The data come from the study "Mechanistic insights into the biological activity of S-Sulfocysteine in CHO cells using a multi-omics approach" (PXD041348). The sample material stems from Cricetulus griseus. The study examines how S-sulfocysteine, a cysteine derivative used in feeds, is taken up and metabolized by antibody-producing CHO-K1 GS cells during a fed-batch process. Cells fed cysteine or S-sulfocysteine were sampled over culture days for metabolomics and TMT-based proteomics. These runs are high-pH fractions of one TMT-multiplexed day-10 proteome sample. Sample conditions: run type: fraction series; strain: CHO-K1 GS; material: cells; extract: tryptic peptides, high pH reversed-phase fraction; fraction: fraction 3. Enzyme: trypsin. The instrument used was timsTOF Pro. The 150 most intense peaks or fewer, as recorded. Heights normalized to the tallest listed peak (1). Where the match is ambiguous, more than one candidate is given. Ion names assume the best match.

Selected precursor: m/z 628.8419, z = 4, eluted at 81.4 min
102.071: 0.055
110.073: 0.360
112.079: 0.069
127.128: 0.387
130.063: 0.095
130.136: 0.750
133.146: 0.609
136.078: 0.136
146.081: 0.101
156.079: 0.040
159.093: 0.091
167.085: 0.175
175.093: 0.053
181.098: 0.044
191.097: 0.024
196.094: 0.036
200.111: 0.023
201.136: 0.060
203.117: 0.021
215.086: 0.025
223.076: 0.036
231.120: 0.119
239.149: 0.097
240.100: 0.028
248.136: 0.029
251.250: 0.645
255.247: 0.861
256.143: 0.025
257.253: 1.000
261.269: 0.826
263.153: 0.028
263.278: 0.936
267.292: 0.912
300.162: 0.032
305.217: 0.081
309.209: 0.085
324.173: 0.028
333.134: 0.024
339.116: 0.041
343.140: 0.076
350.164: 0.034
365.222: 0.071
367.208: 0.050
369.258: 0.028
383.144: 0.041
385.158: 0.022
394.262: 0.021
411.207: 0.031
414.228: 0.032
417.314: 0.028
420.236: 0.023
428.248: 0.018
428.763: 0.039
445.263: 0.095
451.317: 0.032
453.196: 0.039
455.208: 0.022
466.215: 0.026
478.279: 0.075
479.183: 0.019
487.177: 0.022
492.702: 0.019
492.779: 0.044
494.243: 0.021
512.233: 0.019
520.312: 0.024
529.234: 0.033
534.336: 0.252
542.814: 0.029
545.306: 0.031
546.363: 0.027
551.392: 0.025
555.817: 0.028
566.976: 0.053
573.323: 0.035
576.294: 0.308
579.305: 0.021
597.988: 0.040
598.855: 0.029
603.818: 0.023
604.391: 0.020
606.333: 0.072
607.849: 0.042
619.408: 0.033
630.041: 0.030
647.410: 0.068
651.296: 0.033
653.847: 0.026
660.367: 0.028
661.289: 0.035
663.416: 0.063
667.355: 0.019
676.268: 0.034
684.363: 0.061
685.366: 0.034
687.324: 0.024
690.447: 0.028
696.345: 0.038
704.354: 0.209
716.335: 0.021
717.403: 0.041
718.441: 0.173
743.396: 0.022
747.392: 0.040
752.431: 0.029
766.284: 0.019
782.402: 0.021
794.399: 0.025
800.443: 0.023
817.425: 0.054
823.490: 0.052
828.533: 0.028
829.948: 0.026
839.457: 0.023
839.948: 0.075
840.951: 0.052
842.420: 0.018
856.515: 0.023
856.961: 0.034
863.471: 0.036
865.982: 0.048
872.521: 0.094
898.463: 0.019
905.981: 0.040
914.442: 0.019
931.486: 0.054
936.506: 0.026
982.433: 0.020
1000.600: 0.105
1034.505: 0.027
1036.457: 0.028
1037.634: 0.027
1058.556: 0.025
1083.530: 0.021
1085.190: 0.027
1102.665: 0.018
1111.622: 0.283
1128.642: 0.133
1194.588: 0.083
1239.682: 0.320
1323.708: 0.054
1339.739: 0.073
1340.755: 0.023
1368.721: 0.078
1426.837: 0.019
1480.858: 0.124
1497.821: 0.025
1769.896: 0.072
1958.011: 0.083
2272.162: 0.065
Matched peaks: immonium H 110.073; tag reporter 127.128; tag reporter 130.136; tag reporter 133.146; whole tag 305.217; b5++ 428.248; y5 576.294; a3 619.408; b3 647.410; b9++ 684.363; y6-NH3 687.324; a4 690.447; y6 704.354; b4 718.441; y7 817.425; b12-H2O++ 839.457; b12-NH3++ 839.948; y8-NH3 914.442; y8 931.486; b7 1111.622; b8 1239.682
Proposed peptides:
1. [+304.2071]-QTIAHQQQQLTNLQMAAQR	0.99
Elemental formula: C99[13C]7H179N33[15N]2O33S | Explained intensity: 27% | Backbone bonds with an ion: 10 of 18 | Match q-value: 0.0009 | Stretches of unproven order: Q1-I3, L10-T11, M15-R19